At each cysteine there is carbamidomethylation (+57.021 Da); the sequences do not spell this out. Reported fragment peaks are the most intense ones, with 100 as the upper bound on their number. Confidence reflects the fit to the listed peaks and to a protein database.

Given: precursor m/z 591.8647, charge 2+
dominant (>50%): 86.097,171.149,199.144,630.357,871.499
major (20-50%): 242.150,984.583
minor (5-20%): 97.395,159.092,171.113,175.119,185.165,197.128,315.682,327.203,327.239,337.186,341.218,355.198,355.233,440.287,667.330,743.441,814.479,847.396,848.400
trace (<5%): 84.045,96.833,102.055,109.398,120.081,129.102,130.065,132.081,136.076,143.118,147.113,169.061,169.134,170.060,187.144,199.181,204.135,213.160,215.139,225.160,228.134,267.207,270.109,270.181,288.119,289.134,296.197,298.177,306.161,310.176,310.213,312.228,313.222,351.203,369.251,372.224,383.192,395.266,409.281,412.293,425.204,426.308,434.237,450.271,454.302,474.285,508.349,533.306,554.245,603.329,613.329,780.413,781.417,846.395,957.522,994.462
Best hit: VVIGALPVTASR
Estimated probability: 99%
Close rivals: nothing close
Chemical formula: C53H95N15O15; Theoretical neutral mass: 1181.7132 Da; Mass error: +1.4 ppm; Share of listed intensity explained: 76%; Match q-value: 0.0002; Taxon: Porites lobata; Residues the ladder does not order: T9-S11
Explained peaks:
86.097,imm. L/I
143.118,int(IG-CO)
169.134,int(PV-CO)
171.113,int(IG)
171.149,a2
175.119,y1
185.165,int(VI-CO)
197.128,int(PV)
199.144,b2
213.160,int(VI)
242.150,int(IGA)
270.181,int(VIG)
298.177,int(PVT)
310.213,int(LPV)
312.228,b3
315.682,y6(2+)
341.218,int(VIGA)
355.233,int(IGAL)
369.251,b4
372.224,y7(2+)
412.293,a5
434.237,y4
440.287,b5
533.306,y5
613.329,y6-NH3
630.357,y6
743.441,y7
814.479,y8
871.499,y9
984.583,y10

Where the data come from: Species sampled: Porites lobata. Conditions of this sample: material: coral fragment; extract: host S9 post-mitochondrial protein fraction, tryptic digest. Protein cleavage by trypsin. Spectra were recorded on Q Exactive using HCD fragmentation.